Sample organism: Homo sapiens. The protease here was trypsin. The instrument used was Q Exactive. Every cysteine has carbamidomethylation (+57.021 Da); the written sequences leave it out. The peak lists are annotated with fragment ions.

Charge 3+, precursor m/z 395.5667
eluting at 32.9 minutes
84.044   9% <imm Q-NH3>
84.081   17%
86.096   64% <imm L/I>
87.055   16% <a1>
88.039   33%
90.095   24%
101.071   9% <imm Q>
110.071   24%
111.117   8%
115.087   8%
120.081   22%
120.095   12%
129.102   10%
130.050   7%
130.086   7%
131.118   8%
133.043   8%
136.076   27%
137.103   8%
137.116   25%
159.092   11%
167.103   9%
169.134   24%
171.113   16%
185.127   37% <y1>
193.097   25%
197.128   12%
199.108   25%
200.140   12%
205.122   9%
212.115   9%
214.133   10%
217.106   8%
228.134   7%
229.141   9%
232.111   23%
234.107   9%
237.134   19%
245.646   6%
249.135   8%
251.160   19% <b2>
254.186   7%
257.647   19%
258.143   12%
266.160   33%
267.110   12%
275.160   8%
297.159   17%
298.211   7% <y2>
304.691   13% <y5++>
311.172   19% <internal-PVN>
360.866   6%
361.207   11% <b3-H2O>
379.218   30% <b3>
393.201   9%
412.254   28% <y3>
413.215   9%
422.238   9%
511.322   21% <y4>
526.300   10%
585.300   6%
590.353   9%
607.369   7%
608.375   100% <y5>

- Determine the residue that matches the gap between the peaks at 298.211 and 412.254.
  Delta = 114.043; match: asparagine (N) (residue mass 114.043).

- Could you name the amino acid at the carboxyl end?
  Arginine, symbol R.

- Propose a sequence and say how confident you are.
  NK(+8)QPTPVNIR(+10) 0.99

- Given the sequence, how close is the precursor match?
  The deviation from the calculated m/z of 395.5670 is -0.8 ppm.

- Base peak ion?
  The ion at m/z 608.375 is y5, corresponding to the last 5 residues (PVNIR), charge 1+.

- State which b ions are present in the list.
  b2 and b3.